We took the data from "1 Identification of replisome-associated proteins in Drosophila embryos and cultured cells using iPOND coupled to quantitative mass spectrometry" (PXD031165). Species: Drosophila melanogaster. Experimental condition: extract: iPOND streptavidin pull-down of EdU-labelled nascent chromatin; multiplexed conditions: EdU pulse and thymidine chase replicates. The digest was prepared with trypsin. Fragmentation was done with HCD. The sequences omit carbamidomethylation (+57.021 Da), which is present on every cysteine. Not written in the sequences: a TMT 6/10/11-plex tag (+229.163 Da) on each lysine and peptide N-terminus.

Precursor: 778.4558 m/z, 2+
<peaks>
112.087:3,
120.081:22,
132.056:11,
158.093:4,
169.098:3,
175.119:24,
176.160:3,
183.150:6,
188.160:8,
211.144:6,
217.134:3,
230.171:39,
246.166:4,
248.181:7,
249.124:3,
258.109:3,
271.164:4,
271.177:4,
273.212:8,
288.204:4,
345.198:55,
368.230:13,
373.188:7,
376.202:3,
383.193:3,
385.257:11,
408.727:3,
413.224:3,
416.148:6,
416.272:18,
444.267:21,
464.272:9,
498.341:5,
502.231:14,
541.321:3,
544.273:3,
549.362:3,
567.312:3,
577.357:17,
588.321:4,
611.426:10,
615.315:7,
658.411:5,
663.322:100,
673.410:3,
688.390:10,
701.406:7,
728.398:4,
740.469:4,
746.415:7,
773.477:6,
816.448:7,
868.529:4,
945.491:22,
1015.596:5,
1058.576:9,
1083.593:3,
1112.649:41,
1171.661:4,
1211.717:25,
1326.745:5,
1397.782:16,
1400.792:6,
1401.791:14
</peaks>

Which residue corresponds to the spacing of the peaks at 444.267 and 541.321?
The gap equals 97.054 and corresponds to proline (P), which has a residue mass of 97.053.

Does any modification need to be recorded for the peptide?
No reportable modification.

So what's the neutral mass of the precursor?
1554.897 Da, where the mass equals 2 times (m/z − 1.00728).

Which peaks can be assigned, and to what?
{"175.119": "y1 +R", "288.204": "y2 +L", "385.257": "y3 +P", "498.341": "y4 +L", "611.426": "y5 +I", "740.469": "y6 +E", "868.529": "y7 +Q", "1015.596": "y8 +F", "1112.649": "y9 +P", "1211.717": "y10 +V", "345.198": "b1 +D", "444.267": "b2 +V", "541.321": "b3 +P", "688.390": "b4 +F", "816.448": "b5 +Q", "945.491": "b6 +E", "1058.576": "b7 +I", "1171.661": "b8 +L", "158.093": "y1-NH3", "271.177": "y2-NH3", "368.230": "y3-NH3", "416.272": "a2", "183.150": "LP-CO internal", "211.144": "LP internal", "258.109": "QE internal", "373.188": "PFQ internal", "502.231": "PFQE internal", "615.315": "PFQEI internal", "728.398": "PFQEIL internal", "112.087": "immonium R-NH3", "120.081": "immonium F", "230.171": "whole tag"}

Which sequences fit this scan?
* DVPFQEILPLR 0.99

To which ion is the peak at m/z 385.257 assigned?
m/z 385.257 is due to y3, that is, the last 3 residues (PLR), charge 1+.

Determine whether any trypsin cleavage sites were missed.
No.

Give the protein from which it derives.
IP05433p (Dmel\CG12848, Q9W114), residues 20 to 30.

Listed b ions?
b1, b2, b3, b4, b5, b6, b7 and b8.